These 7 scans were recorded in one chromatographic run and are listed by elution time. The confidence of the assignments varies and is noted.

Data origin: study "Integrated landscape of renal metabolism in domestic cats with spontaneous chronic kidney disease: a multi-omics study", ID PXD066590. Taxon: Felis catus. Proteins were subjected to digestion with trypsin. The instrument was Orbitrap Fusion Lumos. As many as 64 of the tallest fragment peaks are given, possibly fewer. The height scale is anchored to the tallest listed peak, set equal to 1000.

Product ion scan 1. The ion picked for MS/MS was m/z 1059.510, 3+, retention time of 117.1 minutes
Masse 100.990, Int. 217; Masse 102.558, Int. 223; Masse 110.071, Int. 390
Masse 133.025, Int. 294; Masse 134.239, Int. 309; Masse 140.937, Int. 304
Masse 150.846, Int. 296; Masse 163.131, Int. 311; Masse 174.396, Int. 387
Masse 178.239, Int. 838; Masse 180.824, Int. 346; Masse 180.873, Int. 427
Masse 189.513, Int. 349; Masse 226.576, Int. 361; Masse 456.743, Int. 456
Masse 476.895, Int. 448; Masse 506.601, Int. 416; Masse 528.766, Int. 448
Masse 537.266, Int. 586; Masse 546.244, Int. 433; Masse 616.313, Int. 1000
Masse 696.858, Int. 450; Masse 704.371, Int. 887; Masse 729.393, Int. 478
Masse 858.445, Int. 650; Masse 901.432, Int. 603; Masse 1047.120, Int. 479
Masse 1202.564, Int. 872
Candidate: [TMT6plex]-QEELENTEVGVQGGAFEGTHMGPFVER
Posterior probability: 0.60
Next best: none
Precursor neutral mass: 3175.508 Da
Assignments: 110.07 imm(H), 537.27 y9^2, 616.31 b3, 704.37 y6, 729.39 b4, 858.45 b5, 901.43 y17-17^2, 1202.56 b8

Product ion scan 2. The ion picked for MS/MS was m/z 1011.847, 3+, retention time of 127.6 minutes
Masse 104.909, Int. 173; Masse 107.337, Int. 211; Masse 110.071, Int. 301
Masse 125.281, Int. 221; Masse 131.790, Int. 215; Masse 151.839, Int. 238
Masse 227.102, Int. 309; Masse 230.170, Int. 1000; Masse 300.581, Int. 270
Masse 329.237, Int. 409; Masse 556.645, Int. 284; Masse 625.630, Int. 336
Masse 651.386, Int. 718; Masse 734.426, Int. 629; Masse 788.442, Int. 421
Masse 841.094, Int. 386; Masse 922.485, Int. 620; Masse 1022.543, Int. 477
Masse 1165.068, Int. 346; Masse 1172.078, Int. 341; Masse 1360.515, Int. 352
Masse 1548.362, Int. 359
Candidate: [TMT6plex]-VLYEMGPEYSSNVELASFHSTSK[TMT6plex]
Posterior probability: 0.90
Next best: none
PTMs: a TMT 6/10/11-plex tag on the N-terminus and a TMT 6/10/11-plex tag on K23
Bonds covered: 6 of 22
Protein's organism: Felis catus
Precursor neutral mass: 3032.519 Da
Assignments: 110.07 imm(H), 227.10 internal PE, 230.17 intact tag, 329.24 b1, 651.39 y4, 734.43 b4, 788.44 y5, 922.49 b6, 1022.54 y7

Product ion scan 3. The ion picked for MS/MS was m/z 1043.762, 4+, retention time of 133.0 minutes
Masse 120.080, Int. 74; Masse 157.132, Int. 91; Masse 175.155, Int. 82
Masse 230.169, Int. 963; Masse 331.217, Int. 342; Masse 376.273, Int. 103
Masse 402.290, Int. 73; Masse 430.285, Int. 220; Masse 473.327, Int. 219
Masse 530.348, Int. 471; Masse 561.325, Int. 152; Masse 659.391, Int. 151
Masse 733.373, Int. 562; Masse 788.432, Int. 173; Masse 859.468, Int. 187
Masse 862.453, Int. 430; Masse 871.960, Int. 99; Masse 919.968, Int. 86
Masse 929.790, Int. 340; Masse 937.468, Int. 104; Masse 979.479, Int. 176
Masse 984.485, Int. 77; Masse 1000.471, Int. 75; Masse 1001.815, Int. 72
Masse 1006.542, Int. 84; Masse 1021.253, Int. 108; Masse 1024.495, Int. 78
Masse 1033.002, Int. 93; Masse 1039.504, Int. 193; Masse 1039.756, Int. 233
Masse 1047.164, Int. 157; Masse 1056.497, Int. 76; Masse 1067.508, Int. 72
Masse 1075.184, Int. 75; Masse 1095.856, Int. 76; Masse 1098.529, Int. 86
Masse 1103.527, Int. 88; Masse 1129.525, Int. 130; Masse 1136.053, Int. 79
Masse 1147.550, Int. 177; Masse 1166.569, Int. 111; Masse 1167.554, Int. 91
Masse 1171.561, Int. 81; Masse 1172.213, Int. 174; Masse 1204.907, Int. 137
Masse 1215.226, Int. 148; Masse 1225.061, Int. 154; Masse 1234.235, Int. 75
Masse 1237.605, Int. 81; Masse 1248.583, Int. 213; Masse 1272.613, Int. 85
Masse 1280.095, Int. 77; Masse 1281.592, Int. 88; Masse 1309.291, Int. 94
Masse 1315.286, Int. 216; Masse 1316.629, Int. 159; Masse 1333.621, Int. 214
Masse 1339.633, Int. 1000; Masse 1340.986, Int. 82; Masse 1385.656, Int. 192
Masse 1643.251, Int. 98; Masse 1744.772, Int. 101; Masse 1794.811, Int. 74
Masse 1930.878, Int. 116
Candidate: [TMT6plex]-TVMGDFGSFVDK[TMT6plex]C[Carbamidomethyl]C[Carbamidomethyl]AAEDK[TMT6plex]EAC[Carbamidomethyl]FAEEGPK[TMT6plex]
Posterior probability: 0.99
Next best: none
PTMs: a TMT 6/10/11-plex tag on the N-terminus, a TMT 6/10/11-plex tag on K12, carbamidomethylation on C13, carbamidomethylation on C14, a TMT 6/10/11-plex tag on K19, carbamidomethylation on C22 and a TMT 6/10/11-plex tag on K29
Bonds covered: 22 of 28
Protein's organism: Felis catus
Precursor neutral mass: 4171.019 Da
Assignments: 120.08 imm(F), 230.17 intact tag, 331.22 b1, 376.27 y1, 402.29 a2, 430.29 b2, 473.33 y2, 530.35 y3, 561.33 b3, 659.39 y4, 733.37 b5, 788.43 y5, 859.47 y6, 862.45 y11^2, 871.96 b12^2, 919.97 y12^2, 929.79 y18^3, 937.47 b7, 984.49 y13^2, 1006.54 y7, 1024.50 b8, 1039.50 prec-17^4, 1039.76 prec-17^4 M+1, 1067.51 b15^2, 1166.57 y8, 1167.55 b17^2, 1171.56 b9, 1225.06 b18^2, 1237.61 y9, 1385.66 b11

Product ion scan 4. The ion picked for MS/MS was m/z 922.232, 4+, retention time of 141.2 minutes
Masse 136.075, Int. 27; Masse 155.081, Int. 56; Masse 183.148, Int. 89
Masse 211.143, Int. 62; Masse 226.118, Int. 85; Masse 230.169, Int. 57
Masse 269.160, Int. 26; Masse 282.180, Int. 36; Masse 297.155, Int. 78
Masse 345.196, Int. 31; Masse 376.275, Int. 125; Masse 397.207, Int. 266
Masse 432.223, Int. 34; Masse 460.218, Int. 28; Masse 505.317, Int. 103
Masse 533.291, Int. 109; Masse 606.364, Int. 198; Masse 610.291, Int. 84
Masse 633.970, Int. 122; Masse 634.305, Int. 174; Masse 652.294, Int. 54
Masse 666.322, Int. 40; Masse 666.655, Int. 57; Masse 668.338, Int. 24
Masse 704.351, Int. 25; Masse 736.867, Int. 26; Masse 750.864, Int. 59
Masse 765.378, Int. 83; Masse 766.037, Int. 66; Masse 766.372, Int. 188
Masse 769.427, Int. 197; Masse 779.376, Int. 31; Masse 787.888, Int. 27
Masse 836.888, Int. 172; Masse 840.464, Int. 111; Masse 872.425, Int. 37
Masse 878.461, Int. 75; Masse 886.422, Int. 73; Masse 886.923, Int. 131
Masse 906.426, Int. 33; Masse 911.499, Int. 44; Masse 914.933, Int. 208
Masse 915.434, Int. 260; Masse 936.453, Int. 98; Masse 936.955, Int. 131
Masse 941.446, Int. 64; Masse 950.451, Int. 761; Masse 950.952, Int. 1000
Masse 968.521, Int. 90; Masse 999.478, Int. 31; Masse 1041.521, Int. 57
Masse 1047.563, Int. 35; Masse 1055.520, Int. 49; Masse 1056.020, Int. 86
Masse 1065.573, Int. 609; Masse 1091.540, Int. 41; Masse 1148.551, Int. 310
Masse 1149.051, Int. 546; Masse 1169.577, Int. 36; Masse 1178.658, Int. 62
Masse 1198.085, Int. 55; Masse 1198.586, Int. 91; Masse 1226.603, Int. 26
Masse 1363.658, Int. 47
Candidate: [TMT6plex]-DC[Carbamidomethyl]FIIYQGHHGDVGAPIADVILPGAAYTEK[TMT6plex]
Posterior probability: 0.99
Next best: none
PTMs: a TMT 6/10/11-plex tag on the N-terminus, carbamidomethylation on C2 and a TMT 6/10/11-plex tag on K30
Bonds covered: 27 of 29
Protein's organism: Felis catus
Precursor neutral mass: 3684.899 Da
Assignments: 136.08 imm(Y), 155.08 internal PG, 183.15 internal PI-28, 211.14 internal PI, 226.12 internal GAP, 230.17 intact tag, 282.18 internal API, 297.16 internal PGAA, 345.20 b1, 376.28 y1, 397.21 internal PIAD, 460.22 internal PGAAY, 505.32 y2, 533.29 y8^2, 606.36 y3, 610.29 b14^3, 633.97 b15^3, 634.31 b15^3 M+1, 652.29 b3, 666.32 b16^3, 666.66 b16^3 M+1, 750.86 b10^2, 765.38 b4, 766.04 b19^3, 769.43 y4, 779.38 b11^2, 836.89 b12^2, 840.46 y5, 878.46 b5, 886.42 b13^2, 886.92 b13^2 M+1, 906.43 b14-17^2, 911.50 y6, 914.93 b14^2, 915.43 b14^2 M+1, 941.45 b15-18^2, 950.45 b15^2, 950.95 b15^2 M+1, 968.52 y7, 1041.52 b6, 1047.56 y8-18, 1055.52 b17^2, 1056.02 b17^2 M+1, 1065.57 y8, 1148.55 b19^2, 1149.05 b19^2 M+1, 1169.58 b7, 1178.66 y9, 1198.09 b20^2, 1198.59 b20^2 M+1, 1226.60 b8, 1363.66 b9

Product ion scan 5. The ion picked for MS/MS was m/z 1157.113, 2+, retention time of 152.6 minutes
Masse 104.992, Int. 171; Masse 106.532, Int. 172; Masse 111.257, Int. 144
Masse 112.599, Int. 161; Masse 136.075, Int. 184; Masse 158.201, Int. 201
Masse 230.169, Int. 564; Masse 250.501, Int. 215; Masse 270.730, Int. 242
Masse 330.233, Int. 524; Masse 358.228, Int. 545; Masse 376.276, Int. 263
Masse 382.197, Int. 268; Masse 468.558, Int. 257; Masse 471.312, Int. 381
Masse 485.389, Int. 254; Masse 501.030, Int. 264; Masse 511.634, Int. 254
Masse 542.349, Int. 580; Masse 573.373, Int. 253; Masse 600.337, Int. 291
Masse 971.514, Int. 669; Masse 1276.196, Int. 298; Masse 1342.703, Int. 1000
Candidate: [TMT6plex]-QLAAGWDPC[Carbamidomethyl]EVLLSNALAR
Posterior probability: 0.60
Next best: none
Precursor neutral mass: 2312.211 Da
Assignments: 230.17 intact tag, 330.23 a1, 358.23 b1, 471.31 b2, 542.35 b3, 971.51 b7, 1342.70 y12

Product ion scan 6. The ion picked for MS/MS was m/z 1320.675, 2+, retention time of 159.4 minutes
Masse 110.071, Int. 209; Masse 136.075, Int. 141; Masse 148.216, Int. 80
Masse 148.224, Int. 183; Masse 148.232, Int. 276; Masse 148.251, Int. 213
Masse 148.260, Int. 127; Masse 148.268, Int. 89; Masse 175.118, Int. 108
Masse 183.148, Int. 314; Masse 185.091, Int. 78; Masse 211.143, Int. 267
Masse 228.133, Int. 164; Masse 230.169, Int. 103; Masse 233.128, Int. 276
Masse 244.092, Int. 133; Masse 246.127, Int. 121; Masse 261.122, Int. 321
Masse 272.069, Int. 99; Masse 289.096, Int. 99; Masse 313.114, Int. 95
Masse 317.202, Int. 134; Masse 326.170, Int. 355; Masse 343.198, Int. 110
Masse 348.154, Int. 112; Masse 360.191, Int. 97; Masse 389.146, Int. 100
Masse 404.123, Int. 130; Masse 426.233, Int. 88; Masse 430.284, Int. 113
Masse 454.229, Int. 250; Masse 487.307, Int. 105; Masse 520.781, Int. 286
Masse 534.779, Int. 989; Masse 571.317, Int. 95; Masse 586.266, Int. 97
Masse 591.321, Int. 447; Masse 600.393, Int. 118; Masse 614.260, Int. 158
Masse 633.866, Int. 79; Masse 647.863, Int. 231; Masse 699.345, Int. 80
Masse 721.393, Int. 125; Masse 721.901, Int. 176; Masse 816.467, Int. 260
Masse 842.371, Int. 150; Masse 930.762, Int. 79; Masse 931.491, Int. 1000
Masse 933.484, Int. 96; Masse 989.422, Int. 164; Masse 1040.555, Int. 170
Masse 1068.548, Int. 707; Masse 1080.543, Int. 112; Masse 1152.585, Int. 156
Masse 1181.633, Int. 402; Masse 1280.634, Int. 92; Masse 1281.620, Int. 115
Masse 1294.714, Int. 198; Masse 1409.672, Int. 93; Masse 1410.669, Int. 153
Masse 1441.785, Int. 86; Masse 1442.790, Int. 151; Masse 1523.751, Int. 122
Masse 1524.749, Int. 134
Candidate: [TMT6plex]-SLGLTDDHIIFPIPIDQC[Carbamidomethyl]IDE
Posterior probability: 0.99
Next best: none
PTMs: a TMT 6/10/11-plex tag on the N-terminus and carbamidomethylation on C18
Bonds covered: 11 of 20
Precursor neutral mass: 2639.335 Da
Assignments: 110.07 imm(H), 230.17 intact tag, 317.20 b1, 326.17 internal PID, 389.15 internal C[Carbamidomethyl]ID, 404.12 internal DQC[Carbamidomethyl], 430.28 b2, 454.23 internal PIDQ, 487.31 b3, 600.39 b4, 614.26 internal PIDQC[Carbamidomethyl], 647.86 b10^2, 721.39 b11^2, 721.90 b11^2 M+1, 816.47 b6, 931.49 b7, 989.42 y8, 1040.56 a8, 1068.55 b8, 1181.63 b9, 1294.71 b10, 1441.79 b11

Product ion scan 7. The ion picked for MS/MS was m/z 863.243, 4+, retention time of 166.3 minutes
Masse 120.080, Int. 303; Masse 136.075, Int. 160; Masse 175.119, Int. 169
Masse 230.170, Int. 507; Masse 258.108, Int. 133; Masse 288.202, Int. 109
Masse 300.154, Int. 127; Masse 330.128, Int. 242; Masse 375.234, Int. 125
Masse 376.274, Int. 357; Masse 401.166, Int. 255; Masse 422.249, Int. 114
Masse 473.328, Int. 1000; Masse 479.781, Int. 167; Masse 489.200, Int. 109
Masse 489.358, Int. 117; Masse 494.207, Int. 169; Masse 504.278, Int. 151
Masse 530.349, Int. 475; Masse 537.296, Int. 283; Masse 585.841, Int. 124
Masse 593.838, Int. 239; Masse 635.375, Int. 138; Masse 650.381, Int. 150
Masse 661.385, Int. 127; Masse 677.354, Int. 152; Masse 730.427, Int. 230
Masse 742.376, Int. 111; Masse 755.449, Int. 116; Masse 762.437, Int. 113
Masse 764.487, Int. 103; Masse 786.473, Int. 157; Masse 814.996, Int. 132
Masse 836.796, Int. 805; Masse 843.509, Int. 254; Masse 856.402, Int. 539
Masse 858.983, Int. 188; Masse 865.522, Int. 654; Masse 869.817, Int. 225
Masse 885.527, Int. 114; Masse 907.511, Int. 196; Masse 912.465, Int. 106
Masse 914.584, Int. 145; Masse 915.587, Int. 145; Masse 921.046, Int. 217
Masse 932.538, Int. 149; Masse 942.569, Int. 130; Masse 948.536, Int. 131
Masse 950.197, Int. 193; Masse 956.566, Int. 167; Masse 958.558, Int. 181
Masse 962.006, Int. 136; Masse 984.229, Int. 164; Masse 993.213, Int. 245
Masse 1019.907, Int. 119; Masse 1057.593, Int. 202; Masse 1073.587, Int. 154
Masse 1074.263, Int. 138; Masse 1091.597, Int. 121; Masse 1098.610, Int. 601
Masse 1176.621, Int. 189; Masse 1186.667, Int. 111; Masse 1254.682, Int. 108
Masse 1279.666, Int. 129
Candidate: [TMT6plex]-YSNFDILRDELEVVLK[TMT6plex]DVLQEPK[TMT6plex]
Posterior probability: 0.99
Next best: none
PTMs: a TMT 6/10/11-plex tag on the N-terminus, a TMT 6/10/11-plex tag on K16 and a TMT 6/10/11-plex tag on K23
Bonds covered: 12 of 22
Protein's organism: Felis catus
Precursor neutral mass: 3448.943 Da
Assignments: 120.08 imm(F), 136.08 imm(Y), 230.17 intact tag, 258.11 internal QE, 376.27 y1, 473.33 y2, 677.35 b9^2, 730.43 y4, 764.49 y9^2, 836.80 b17^3, 843.51 y5, 856.40 b5, 858.98 prec-17^4, 865.52 y18^3, 869.82 b18^3, 907.51 b19^3, 912.47 b13^2, 942.57 y6, 950.20 b20^3, 962.01 b14^2, 993.21 b21^3, 1019.91 y22^3, 1057.59 y7, 1254.68 b17^2